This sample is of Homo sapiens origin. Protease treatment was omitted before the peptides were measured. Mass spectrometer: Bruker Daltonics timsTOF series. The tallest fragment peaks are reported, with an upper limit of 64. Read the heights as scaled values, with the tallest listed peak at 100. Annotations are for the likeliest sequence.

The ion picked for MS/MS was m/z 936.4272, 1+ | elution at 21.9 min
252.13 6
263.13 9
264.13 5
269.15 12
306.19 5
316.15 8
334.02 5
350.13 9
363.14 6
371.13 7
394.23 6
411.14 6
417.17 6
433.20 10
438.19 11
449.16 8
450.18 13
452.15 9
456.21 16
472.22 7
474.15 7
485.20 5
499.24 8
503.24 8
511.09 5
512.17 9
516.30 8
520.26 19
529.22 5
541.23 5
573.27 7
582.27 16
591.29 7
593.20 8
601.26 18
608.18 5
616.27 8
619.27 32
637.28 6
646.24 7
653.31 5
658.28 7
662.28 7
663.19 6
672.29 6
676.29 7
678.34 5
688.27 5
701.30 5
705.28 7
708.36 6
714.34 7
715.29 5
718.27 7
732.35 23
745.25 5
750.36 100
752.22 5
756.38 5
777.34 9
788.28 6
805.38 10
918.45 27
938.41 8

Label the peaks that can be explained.
y5 582.27
y6 653.31
y7 750.36
b5 456.21
b6 619.27
b7 676.29
y7-H2O 732.35
b5-H2O 438.19
b6-H2O 601.26
b7-H2O 658.28
YGE internal 350.13

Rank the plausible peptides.
GEPATYGEL, almost certain, 99%

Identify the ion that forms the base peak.
m/z 750.36, ion y7, the last 7 residues (PATYGEL), charge 1+.

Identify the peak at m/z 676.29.
m/z 676.29 is b7: the first 7 residues (GEPATYG), charge 1+.

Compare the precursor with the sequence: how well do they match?
Using the theoretical m/z of 936.4309, one obtains an error of -4.0 ppm.